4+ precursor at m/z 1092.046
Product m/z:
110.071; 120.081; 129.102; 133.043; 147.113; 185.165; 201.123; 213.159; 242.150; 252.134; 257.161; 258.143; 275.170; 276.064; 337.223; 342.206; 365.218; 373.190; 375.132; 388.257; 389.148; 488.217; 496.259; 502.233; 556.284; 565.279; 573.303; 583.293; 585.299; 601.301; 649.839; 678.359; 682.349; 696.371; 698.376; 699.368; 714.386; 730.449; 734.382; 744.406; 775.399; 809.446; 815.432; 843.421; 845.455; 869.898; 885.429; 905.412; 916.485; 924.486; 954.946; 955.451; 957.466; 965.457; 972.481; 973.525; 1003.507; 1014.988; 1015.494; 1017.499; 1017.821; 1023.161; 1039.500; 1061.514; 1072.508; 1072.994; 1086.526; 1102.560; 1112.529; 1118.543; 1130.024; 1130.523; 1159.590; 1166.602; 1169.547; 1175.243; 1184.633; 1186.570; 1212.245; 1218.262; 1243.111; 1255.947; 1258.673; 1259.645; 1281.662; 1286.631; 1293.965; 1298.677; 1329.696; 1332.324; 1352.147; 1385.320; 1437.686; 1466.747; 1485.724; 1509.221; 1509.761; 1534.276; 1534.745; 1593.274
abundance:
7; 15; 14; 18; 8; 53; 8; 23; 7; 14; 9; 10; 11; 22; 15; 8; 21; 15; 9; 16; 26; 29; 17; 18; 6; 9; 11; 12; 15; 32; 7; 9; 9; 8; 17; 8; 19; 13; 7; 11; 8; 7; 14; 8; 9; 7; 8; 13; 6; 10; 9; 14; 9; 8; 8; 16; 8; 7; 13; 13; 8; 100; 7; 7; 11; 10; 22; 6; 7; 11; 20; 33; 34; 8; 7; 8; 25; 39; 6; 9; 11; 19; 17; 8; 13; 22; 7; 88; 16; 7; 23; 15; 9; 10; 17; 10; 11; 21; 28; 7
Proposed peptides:
- IVC[Carbamidomethyl]DLIENKVNPPGIMSILDDVC[Carbamidomethyl]ATMHAVGEGADQTLLQK, 99%
Molecular formula: C186H310N50O62S4
Calculated monoisotopic mass: 4364.1525 Da
Bonds covered: 30 of 39
From protein: Unconventional myosin-Ie (MYO1E, Q12965)
Taxon: Homo sapiens
Measured neutral mass: 4364.155 Da
Order not fixed by the main ion series: I1-V2, K9-V10, P13-G14, A24-M26, G32-D34, Q35-L37
Fragment annotation: 1023.161 y29^3, 1298.677 b11, 185.165 a2, 1186.570 y22^2, 1159.590 y11, 1130.523 y21^2 M+1, 601.301 b5, 488.217 b4, 389.148 int(C[Carbamidomethyl]DL), 1184.633 b10, 213.159 b2, 1352.147 y25^2, 276.064 int(C[Carbamidomethyl]D), 1286.631 y24^2, 365.218 int(PPGI), 1534.276 y29^2, 1130.024 y21^2, 714.386 b6, 133.043 Imm-C(cam), 502.233 int(C[Carbamidomethyl]DLI), 698.376 b12^2, 496.259 int(PPGIM), 1258.673 y12, 1485.724 y28^2, 388.257 y3, 973.525 y9, 1329.696 y13, 373.190 b3, 815.432 a7, 129.102 y1-18, 252.134 int(PPG), 730.449 y6, 1281.662 b11-17, 1015.494 y19^2 M+1, 583.293 b5-18, 1509.761 b27-18^2, 1072.508 y20^2, 573.303 a5, 1243.111 y23^2, 275.170 y2, 258.143 y2-17, 1466.747 y14, 957.466 b8, 257.161 y2-18, 375.132 int(VC[Carbamidomethyl]D), 885.429 y17^2, 775.399 b14^2, 843.421 b7, 201.123 int(SI), 1166.602 b10-18, 147.113 y1, 696.371 b6-18, 965.457 y18^2, 1014.988 y19^2, 242.150 int(LQ), 110.071 Imm-H, 649.839 b11^2, 1102.560 y10

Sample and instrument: Biological source: Homo sapiens. The sample: material: cell line; strain: OVCA433. The digest was prepared with trypsin. Fragment ions were generated by HCD.